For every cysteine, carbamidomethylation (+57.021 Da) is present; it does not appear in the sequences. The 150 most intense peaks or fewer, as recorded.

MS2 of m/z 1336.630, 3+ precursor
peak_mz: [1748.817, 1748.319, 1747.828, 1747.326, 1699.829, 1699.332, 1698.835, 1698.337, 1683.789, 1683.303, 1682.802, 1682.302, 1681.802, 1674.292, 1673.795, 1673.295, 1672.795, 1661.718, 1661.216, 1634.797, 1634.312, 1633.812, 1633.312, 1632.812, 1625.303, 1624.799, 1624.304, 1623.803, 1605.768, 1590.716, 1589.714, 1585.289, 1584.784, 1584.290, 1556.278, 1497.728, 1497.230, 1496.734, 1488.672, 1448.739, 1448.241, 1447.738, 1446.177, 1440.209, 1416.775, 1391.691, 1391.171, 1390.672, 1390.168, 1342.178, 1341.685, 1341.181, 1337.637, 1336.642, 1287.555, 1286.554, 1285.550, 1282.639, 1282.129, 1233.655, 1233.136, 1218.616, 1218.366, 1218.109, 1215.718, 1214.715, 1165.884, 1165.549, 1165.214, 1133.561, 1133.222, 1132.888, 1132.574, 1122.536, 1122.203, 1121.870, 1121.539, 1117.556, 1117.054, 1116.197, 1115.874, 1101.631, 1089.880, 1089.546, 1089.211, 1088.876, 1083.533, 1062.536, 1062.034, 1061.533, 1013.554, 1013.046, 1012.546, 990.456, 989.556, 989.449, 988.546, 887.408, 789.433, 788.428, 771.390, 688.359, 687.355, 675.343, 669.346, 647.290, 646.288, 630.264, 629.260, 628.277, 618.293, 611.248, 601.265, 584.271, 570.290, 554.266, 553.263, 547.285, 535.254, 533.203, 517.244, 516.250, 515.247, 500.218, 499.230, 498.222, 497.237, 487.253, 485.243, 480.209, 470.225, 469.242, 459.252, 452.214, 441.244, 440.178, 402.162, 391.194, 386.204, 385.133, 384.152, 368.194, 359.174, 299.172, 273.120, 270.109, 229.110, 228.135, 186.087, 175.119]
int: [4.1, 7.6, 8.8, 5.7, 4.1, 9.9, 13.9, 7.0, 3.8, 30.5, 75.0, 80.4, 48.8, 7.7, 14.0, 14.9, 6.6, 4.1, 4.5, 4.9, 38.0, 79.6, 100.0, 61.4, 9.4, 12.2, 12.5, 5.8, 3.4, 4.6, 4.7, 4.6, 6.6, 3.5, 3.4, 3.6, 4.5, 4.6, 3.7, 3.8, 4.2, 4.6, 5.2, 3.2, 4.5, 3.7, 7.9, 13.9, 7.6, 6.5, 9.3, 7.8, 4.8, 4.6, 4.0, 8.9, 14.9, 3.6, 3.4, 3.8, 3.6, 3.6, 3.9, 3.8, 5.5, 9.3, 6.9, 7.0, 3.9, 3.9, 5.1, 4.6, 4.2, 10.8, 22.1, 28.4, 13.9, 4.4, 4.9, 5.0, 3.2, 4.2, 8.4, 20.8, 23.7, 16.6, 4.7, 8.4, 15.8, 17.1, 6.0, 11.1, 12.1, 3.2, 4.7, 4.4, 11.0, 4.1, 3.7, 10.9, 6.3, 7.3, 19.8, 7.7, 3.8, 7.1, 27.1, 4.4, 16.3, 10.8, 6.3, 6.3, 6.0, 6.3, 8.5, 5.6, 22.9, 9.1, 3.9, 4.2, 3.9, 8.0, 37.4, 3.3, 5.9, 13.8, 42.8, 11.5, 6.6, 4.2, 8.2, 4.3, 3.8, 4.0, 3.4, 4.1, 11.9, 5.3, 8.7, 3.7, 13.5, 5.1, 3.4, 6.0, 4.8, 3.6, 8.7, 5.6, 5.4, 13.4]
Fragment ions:
175.119  y1 +R
391.194  y3 +TD
547.285  y5 +GV
675.343  y6 +Q
788.428  y7 +L
988.546  y9 +SI
1101.631  y10 +L
1214.715  y11 +L
1416.775  y13 +SD
1061.533  y19++
1282.129  y23++
1390.168  y25++ +SE
1496.734  y27++ +NV
1681.802  y31++
1747.326  y32++ +M
402.162  b4
515.247  b5 +L
646.288  b6 +M
273.120  y2-NH3
386.204  y7-NH3++
1012.546  y19-H3PO4++
1117.054  y20-NH3++
1233.136  y23-H3PO4++
1341.181  y25-H3PO4++
1447.738  y27-H3PO4++
1584.290  y30-H3PO4++
1632.812  y31-H3PO4++
1672.795  y31-H2O++
1673.295  y31-NH3++
1698.337  y32-H3PO4++
270.109  b3-H2O
384.152  b4-H2O
385.133  b4-NH3
497.237  b5-H2O
498.222  b5-NH3
628.277  b6-H2O
629.260  b6-NH3
487.253  a5
618.293  a6
1336.642  parent+++
186.087  internal-AN
228.135  internal-NL
299.172  internal-ANL
359.174  internal-NLM
584.271  internal-PGSENV
499.230  b5-NH3 M+1
516.250  b5 M+1
517.244  b5 M+2
630.264  b6-NH3 M+1
647.290  b6 M+1
789.433  y7 M+1
989.556  y9 M+1
1013.046  y19-H3PO4++ M+1
1013.554  y19-H3PO4++ M+2
1062.034  y19++ M+1
1062.536  y19++ M+2
1117.556  y20-NH3++ M+1
1215.718  y11 M+1
1233.655  y23-H3PO4++ M+1
1282.639  y23++ M+1
1341.685  y25-H3PO4++ M+1
1342.178  y25-H3PO4++ M+2
1390.672  y25++ M+1
1391.171  y25++ M+2
1391.691  y25++ M+3
1448.241  y27-H3PO4++ M+1
1448.739  y27-H3PO4++ M+2
1497.230  y27++ M+1
1497.728  y27++ M+2
1584.784  y30-H3PO4++ M+1
1585.289  y30-H3PO4++ M+2
1633.312  y31-H3PO4++ M+1
1633.812  y31-H3PO4++ M+2
1634.312  y31-H3PO4++ M+3
1673.795  y31-NH3++ M+1
1674.292  y31-NH3++ M+2
1682.302  y31++ M+1
1682.802  y31++ M+2
1683.303  y31++ M+3
1698.835  y32-H3PO4++ M+1
1699.332  y32-H3PO4++ M+2
1699.829  y32-H3PO4++ M+3
1747.828  y32++ M+1
1748.319  y32++ M+2
1748.817  y32++ M+3
Peptide matches:
* ESANLMPGSENVSENAQQPTRS(ph)PSSDLLSILQGVTDR: toss-up, 55%
* ESANLMPGSENVSENAQQPTRSPS(ph)SDLLSILQGVTDR: long shot, 30%
* ESANLMPGSENVSENAQQPT(ph)RSPSSDLLSILQGVTDR: long shot, 5%
* ESANLMPGSENVSENAQQPTRSPSS(ph)DLLSILQGVTDR: long shot, 5%
Species: Arabidopsis thaliana

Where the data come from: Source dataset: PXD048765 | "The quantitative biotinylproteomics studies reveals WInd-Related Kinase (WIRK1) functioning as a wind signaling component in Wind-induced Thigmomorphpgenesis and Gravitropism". organism=Arabidopsis thaliana. Experimental condition: material: aerial parts; treatment: wind 4 m/s for 5 min; genotype: MKK1-TurboID transgenic. Acquired on Orbitrap Fusion Lumos.